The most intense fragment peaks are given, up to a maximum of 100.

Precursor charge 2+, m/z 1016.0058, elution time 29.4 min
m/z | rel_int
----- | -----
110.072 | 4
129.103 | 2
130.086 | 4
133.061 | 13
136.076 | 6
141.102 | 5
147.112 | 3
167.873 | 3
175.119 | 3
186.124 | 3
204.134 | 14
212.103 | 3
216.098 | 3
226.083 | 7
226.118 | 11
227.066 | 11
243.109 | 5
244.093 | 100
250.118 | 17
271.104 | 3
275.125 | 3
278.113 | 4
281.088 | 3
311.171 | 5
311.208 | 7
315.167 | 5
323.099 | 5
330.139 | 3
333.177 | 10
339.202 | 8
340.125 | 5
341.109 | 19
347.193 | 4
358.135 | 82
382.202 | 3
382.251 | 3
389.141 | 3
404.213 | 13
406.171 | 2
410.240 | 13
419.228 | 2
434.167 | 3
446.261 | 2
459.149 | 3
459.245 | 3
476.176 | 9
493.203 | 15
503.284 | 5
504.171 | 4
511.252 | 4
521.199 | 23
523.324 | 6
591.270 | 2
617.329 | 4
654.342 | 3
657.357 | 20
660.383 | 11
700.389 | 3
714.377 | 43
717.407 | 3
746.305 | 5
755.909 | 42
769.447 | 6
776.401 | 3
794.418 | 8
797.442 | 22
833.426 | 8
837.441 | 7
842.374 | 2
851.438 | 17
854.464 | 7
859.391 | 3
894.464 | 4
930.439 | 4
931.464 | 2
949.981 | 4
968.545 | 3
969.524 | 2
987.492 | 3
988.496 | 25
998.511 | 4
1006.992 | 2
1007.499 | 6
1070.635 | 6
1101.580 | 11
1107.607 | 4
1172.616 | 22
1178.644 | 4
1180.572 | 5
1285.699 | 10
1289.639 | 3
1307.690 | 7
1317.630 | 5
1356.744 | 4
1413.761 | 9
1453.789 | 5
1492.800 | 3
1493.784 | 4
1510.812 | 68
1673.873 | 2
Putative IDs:
* DQNYPGAIAIHHPNVAE(cam)K | low
* DQNYPGAIAIHHPNVAEK(cam) | very low
The doubt is over which residue is modified.
Fragment annotation for the leading candidate:
y1 147.11
y2 333.18
y3 404.21
y4 503.28
y5 617.33
y6 714.38
y7 851.44
y8 988.50
y9 1101.58
y10 1172.62
y11 1285.70
y12 1356.74
y13 1413.76
y14 1510.81
y14++ 755.91
y15 1673.87
y15++ 837.44
y16++ 894.46
b2 244.09
b3 358.14
b4 521.20
b7 746.31
b8 859.39
b9 930.44
b11 1180.57
b12 1317.63
y1-H2O 129.10
y1-NH3 130.09
y2-H2O 315.17
y7-H2O 833.43
y14-H2O 1492.80
y14-NH3 1493.78
y17-NH3++ 949.98
b2-H2O 226.08
b2-NH3 227.07
b3-H2O 340.13
b3-NH3 341.11
b4-NH3 504.17
b8-NH3 842.37
a2 216.10
a3 330.14
a4 493.20
a12 1289.64
precursor-H2O++ 1006.99
precursor-NH3++ 1007.50
internal PN 212.10
internal PGA 226.12
internal QN 243.11
internal NY-CO 250.12
internal HH 275.13
internal NY 278.11
internal PNV 311.17
internal PGAI 339.20
internal QNY 406.17
internal PGAIA 410.24
internal AIHH 459.25
internal PGAIAI 523.32
H immonium 110.07
Y immonium 136.08

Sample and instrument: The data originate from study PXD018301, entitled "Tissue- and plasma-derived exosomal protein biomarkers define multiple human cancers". Species in the dataset: Homo sapiens and Mus musculus. Conditions of this sample: strain: 4T1 (breast cancer cell line); material: exosomes from cell culture supernatant; extract: sequential ultracentrifugation, tryptic digest. enzyme=trypsin. MS/MS fragmentation: HCD.